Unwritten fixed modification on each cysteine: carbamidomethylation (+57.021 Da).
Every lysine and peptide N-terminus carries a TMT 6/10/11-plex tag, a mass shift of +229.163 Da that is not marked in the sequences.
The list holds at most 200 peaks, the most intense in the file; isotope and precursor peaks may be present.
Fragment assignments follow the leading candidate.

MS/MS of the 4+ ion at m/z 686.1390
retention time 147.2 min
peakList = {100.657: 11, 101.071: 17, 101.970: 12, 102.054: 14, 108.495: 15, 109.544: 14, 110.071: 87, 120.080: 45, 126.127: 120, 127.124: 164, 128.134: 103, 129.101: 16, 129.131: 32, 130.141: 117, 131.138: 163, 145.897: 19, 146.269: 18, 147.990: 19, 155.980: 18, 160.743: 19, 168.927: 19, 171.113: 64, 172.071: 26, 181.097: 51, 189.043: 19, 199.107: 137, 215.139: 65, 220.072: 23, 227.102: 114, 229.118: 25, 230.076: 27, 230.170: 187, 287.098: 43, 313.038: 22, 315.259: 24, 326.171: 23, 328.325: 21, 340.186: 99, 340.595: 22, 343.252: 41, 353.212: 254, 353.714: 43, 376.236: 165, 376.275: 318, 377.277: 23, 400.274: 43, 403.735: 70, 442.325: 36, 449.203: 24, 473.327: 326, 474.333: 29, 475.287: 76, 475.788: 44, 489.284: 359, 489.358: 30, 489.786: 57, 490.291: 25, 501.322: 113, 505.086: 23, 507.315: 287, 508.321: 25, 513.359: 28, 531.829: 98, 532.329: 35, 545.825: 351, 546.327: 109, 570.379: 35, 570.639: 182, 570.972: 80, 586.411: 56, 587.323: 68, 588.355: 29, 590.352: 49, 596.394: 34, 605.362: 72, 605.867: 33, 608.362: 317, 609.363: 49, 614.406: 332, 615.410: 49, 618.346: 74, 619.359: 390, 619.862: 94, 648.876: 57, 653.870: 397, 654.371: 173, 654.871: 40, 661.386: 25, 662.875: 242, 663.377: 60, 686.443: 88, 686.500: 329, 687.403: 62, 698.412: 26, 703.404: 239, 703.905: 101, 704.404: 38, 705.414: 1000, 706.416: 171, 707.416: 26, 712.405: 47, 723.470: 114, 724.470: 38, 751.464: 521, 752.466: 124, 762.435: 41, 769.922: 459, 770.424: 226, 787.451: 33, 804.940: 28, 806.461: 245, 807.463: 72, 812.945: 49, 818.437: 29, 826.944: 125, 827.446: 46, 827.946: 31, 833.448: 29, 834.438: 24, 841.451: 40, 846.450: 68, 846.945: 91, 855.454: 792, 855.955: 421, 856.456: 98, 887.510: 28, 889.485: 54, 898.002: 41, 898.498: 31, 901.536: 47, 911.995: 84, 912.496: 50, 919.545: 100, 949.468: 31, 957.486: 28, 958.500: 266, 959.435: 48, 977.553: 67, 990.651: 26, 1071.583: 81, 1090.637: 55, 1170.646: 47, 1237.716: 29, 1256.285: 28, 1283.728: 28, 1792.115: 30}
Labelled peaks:
- y1+ +K, 376.275
- y2+ +M, 507.315
- y3+ +T, 608.362
- y4+ +P, 705.414
- y4++, 353.212
- y5+ +T, 806.461
- y5++, 403.735
- y6+ +L, 919.545
- b2+ +GI, 400.274
- b3+ +T, 501.322
- b4+ +L, 614.406
- b5+ +H, 751.464
- b5++, 376.236
- b7+ +PE, 977.553
- b7++, 489.284
- b8+ +L, 1090.637
- b8++, 545.825
- b9+ +F, 1237.716
- b9++, 619.359
- b10++ +S, 662.875
- b11++ +V, 712.405
- b12++ +D, 769.922
- b13++ +N, 826.944
- b14++ +G, 855.454
- b15++ +L, 911.995
- y3-H2O+, 590.352
- y4-H2O+, 687.403
- y6-H2O+, 901.536
- b4-H2O+, 596.394
- b10-H2O++, 653.870
- b11-H2O++, 703.404
- b13-NH3++, 818.437
- b14-H2O++, 846.450
- b14-NH3++, 846.945
- a3+, 473.327
- a4+, 586.411
- a5+, 723.470
- internal GL, 171.113
- internal NG, 172.071
- internal TP-H2O, 181.097
- internal TP, 199.107
- internal IT, 215.139
- internal PE, 227.102
- internal DN, 230.076
- internal DNG, 287.098
- internal PEL, 340.186
- internal FSVD, 449.203
- imm. E, 102.054
- imm. H, 110.071
- imm. F, 120.080
- intact tag, 230.170
- reporter, 126.127
- reporter, 127.124
- reporter, 128.134
- reporter, 129.131
- reporter, 130.141
- reporter, 131.138
- y4++ isotope, 353.714
- y1+ isotope, 377.277
- a3+ isotope, 474.333
- b7++ isotope, 489.786
- b7++ 2nd isotope, 490.291
- y2+ isotope, 508.321
- b8++ isotope, 546.327
- y3+ isotope, 609.363
- b4+ isotope, 615.410
- b9++ isotope, 619.862
- b10-H2O++ isotope, 654.371
- b10-H2O++ 2nd isotope, 654.871
- b10++ isotope, 663.377
- b11-H2O++ isotope, 703.905
- b11-H2O++ 2nd isotope, 704.404
- y4+ isotope, 706.416
- y4+ 2nd isotope, 707.416
- a5+ isotope, 724.470
- b5+ isotope, 752.466
- b12++ isotope, 770.424
- y5+ isotope, 807.463
- b13++ isotope, 827.446
- b13++ 2nd isotope, 827.946
- b14++ isotope, 855.955
- b14++ 2nd isotope, 856.456
- b15++ isotope, 912.496
Best match: GITLHPELFSVDNGLLTPTMK (99%)
PTMs: only the fixed ones
Molecular formula: C119[13C]8H207N27[15N]2O35S
Calculated mass: 2740.5239 Da
Cleavages seen: 18 of 20
Measured neutral mass: 2740.527 Da
Order taken from the database: G1-I2, P6-E7
Probably mixed in: IAVGSDADIVIWDPK (3+), giving b3+ 513.359, b4+ 570.379, y3+ 588.355, b8+ 958.500, b9+ 1071.583, b10+ 1170.646

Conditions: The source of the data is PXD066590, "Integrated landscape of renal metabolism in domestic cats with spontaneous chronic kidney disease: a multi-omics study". This one is from Felis catus. The sample: material: kidney cortex. Proteolysis was carried out with trypsin. Spectra were acquired on Orbitrap Fusion Lumos.